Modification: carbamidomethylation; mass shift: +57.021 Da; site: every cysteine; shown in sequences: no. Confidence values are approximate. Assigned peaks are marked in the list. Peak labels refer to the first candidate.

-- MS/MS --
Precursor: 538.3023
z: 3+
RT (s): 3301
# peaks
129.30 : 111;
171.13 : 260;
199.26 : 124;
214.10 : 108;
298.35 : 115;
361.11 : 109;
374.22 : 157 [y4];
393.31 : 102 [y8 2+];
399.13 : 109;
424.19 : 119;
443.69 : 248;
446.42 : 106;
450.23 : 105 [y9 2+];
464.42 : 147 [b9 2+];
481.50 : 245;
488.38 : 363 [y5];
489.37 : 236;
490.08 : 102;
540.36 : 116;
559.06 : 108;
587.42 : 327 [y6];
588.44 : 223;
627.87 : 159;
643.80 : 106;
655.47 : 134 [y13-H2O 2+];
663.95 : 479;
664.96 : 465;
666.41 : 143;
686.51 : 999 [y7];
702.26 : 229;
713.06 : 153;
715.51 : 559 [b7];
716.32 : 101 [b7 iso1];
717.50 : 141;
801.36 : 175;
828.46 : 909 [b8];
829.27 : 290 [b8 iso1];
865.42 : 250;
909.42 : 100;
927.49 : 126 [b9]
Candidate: DGLKGDELVVVNGVAK
Conf.: highly likely, 90%
Alternatives: none
Modified residues: none
Calculated mass: 1611.8832 Da
Explained intensity: 47%
Cleavages seen: 6 of 15
Order not shown by the fragments: D1-E7, G13-K16

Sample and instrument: Sample: Methylorubrum extorquens PA1. Experimental condition: strain: PA1; material: bacterial cells. The proteins were cleaved with trypsin. Peptides were fragmented with HCD and the spectra were recorded on Orbitrap Fusion. Fragment m/z values are accurate only to about 0.5.